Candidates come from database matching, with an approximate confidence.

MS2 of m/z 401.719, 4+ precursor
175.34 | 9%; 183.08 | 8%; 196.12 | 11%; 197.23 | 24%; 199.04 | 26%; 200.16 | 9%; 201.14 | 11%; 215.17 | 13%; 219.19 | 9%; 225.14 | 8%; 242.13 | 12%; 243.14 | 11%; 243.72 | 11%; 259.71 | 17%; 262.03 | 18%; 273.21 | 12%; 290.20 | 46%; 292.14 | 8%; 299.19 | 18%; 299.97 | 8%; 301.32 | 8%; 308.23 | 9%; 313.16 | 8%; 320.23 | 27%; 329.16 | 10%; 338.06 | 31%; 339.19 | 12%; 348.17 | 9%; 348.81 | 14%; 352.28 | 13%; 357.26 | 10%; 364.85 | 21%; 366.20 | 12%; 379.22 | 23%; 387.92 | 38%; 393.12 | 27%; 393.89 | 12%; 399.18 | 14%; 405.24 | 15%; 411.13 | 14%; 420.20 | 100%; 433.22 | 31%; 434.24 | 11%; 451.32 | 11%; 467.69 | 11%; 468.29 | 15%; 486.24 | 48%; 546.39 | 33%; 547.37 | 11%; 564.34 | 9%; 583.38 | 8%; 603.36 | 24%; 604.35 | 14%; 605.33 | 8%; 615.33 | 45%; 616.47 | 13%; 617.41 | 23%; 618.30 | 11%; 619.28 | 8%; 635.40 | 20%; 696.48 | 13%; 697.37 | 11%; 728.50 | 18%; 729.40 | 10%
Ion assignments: 262.03 [y(2)] | 399.18 [y(3)] | 486.24 [y(4)] | 615.33 [y(5)] | 728.50 [y(6)] | 201.14 [b(2)] | 338.06 [b(3)] | 451.32 [b(4)] | 564.34 [b(5)] | 635.40 [b(6)] | 603.36 [b(11)^2] | 183.08 [b(2)-H2O] | 433.22 [b(4)-H2O] | 546.39 [b(5)-H2O] | 434.24 [b(4)-H2O+i] | 547.37 [b(5)-H2O+i] | 616.47 [y(5)+i] | 729.40 [y(6)+i]
Possible identities:
1) EAHLLALQIESHSR: high, 99%
Modifications: none | Chemical formula: C69H114N22O22 | Theoretical neutral mass: 1602.8478 Da | Share of listed intensity explained: 33% | Bonds covered: 10 of 13 | Source protein: G2 and S phase-expressed protein 1 (Gtse1, Q8R080) | Species: Mus musculus | Residues whose order the peaks leave open: E1-A2, L7-Q8, S13-R14

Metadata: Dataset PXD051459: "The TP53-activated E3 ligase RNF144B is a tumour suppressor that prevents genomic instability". Sample organism: Mus musculus. Recorded for this sample: material: oncogene-expressing (E1A, HRas G12V) mouse embryonic fibroblasts; genotype: Rnf144b knockdown (shRNA); medium: DMEM with 10% FBS. Proteins were cut into peptides with trypsin. The spectra come from Orbitrap Eclipse, and fragmentation was by HCD. Fragments were measured at unit resolution, so match them within 0.5 m/z.